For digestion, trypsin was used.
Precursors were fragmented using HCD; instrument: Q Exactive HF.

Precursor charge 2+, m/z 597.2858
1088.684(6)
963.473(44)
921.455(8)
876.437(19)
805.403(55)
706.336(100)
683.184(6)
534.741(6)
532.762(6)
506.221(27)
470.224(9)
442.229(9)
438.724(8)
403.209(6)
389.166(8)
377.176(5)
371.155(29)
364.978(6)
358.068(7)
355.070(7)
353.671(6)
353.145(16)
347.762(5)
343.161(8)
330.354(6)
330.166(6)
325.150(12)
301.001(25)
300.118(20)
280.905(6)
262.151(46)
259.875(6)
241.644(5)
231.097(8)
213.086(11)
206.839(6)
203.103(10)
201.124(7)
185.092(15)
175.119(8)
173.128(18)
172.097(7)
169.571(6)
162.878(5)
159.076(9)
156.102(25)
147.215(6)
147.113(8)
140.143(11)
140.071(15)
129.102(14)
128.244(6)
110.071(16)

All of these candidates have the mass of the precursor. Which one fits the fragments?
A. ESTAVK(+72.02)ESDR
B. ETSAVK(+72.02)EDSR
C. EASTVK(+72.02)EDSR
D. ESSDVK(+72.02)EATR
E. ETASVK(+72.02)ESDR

ETSAVK(+72.02)EDSR, candidate B.

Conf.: probable, 90%
Fragment assignments:
706.34 y5
805.40 y6
262.15 y2
963.47 y8
371.16 b4-H2O
506.22 y4
300.12 b3-H2O
876.44 y7
213.09 b2-H2O
203.10 a2
470.22 b5-H2O
159.08 internal SA
389.17 b4
438.72 y7^2
231.10 b2
175.12 y1
330.17 internal K(+72.02)E
403.21 y6^2
353.67 y5^2
532.76 y9^2
377.18 y3